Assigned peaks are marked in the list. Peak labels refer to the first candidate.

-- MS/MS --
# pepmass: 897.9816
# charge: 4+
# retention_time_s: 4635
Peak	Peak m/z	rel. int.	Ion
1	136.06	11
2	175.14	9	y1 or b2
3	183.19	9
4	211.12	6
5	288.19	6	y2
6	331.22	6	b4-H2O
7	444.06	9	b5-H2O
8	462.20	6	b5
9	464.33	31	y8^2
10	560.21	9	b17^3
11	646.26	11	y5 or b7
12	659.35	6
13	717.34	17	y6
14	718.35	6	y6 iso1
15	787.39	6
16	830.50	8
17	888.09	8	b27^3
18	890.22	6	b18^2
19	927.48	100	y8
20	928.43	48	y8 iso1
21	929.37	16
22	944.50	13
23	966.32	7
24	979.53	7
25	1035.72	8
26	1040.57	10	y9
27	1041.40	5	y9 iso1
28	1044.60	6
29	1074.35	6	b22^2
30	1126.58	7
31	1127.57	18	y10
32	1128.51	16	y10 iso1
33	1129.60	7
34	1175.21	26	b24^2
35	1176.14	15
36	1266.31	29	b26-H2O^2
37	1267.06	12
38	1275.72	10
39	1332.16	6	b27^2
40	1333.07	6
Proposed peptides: {"SSSSLLASPSHIAAKE[Methyl]PTPSIASDISLPIATQELR": 0.15, "SSSSLLASPSHIAAKEPTPSIASD[Methyl]ISLPIATQELR": 0.10, "SSSSLLASPSHIAAK[Methyl]EPTPSIASDISLPIATQELR": 0.05, "none of these": 0.70}
Precursor neutral mass: 3587.897 Da

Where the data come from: Protein digestion was performed with trypsin. Acquired on Orbitrap Fusion with HCD. Expect fragment mass errors of up to 0.5 m/z.